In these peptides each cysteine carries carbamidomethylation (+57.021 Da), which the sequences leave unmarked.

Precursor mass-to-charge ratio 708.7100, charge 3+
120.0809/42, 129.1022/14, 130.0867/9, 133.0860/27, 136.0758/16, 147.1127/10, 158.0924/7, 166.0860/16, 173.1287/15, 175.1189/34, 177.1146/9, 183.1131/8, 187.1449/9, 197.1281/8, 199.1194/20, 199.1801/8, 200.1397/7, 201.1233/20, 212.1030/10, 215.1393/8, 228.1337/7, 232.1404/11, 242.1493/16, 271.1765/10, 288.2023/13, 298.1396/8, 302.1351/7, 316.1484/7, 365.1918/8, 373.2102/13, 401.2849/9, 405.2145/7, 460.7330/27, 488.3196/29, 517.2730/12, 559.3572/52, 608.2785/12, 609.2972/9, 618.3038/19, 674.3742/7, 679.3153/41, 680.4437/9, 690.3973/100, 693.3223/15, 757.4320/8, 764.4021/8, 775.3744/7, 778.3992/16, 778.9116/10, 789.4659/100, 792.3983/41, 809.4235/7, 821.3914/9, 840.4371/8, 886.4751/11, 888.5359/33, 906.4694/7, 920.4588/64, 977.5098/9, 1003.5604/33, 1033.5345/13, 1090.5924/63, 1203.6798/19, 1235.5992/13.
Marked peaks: {"175.1189": "y1 +R", "288.2023": "y2 +L", "401.2849": "y3 +L", "488.3196": "y4 +S", "559.3572": "y5 +A", "690.3973": "y6 +M", "789.4659": "y7 +V", "888.5359": "y8 +V", "1003.5604": "y9 +D", "1090.5924": "y10 +S", "1203.6798": "y11 +I", "228.1337": "b2 +VQ", "365.1918": "b3 +H", "608.2785": "b5 +QD", "679.3153": "b6 +A", "792.3983": "b7 +L", "920.4588": "b8 +Q", "460.7330": "b8^2", "1033.5345": "b9 +I", "517.2730": "b9^2", "1235.5992": "b11 +SD", "618.3038": "b11^2", "158.0924": "y1-NH3", "271.1765": "y2-NH3", "775.3744": "b7-NH3", "609.2972": "b11-H2O^2", "200.1397": "a2", "764.4021": "a7", "173.1287": "internal-IS-CO", "183.1131": "internal-IS-H2O", "201.1233": "internal-IS", "242.1493": "internal-LQ", "298.1396": "internal-ISD-H2O", "302.1351": "internal-SDV", "316.1484": "internal-ISD"}
Peptide: VQHQDALQISDVVMASLLR selected as M+1, probability 90%
Mods: none | Molecular formula: C91H155N27O29S | Share of listed intensity explained: 71% | Bond coverage: 16 of 18 | Protein's organism: Homo sapiens | Neutral mass: 2123.108 Da (M+1 peak)

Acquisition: The sample derives from Homo sapiens. Conditions of this sample: run type: fraction series; strain: HEK293; material: cells; dose: 250 µg peptide; fraction: 04. The peptides result from digestion with trypsin. Fragmentation by HCD.